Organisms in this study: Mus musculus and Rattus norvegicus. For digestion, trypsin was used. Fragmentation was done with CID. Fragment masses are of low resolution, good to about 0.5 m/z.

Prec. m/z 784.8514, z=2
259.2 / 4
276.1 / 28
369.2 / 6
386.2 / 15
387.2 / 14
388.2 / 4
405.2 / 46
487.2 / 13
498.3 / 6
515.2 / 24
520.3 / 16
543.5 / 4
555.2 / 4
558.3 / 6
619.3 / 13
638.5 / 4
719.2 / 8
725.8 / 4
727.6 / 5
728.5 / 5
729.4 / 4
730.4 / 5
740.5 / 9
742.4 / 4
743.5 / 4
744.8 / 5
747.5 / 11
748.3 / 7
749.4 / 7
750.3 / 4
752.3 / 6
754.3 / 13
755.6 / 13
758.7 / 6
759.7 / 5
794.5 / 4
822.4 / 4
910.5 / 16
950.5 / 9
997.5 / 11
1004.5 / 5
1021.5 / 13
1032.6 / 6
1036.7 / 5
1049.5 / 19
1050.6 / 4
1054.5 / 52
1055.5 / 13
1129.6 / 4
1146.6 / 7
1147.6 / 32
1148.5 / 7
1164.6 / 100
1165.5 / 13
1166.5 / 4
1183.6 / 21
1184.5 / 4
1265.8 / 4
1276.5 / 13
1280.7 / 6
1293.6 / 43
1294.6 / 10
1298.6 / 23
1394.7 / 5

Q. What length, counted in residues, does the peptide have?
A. 13 residues long.

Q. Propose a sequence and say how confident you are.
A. NRDEGSYQVDETR [almost certain]

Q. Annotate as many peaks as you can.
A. 276.1 (y2), 405.2 (y3), 520.3 (y4), 619.3 (y5), 747.5 (y6), 910.5 (y7), 997.5 (y8), 1054.5 (y9), 1183.6 (y10), 1298.6 (y11), 386.2 (b3), 515.2 (b4), 822.4 (b7), 950.5 (b8), 1049.5 (b9), 1164.6 (b10), 1293.6 (b11), 1394.7 (b12), 259.2 (y2-17), 730.4 (y6-17), 1280.7 (y11-18), 369.2 (b3-17), 498.3 (b4-17), 555.2 (b5-17), 1032.6 (b9-17), 1146.6 (b10-18), 1147.6 (b10-17), 1276.5 (b11-17), 487.2 (a4), 1021.5 (a9), 1050.6 (b9 isotope), 1055.5 (y9 isotope), 1148.5 (b10-17 isotope), 1184.5 (y10 isotope), 1294.6 (b11 isotope)

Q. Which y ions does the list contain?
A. y2, y3, y4, y5, y6, y7, y8, y9, y10 and y11.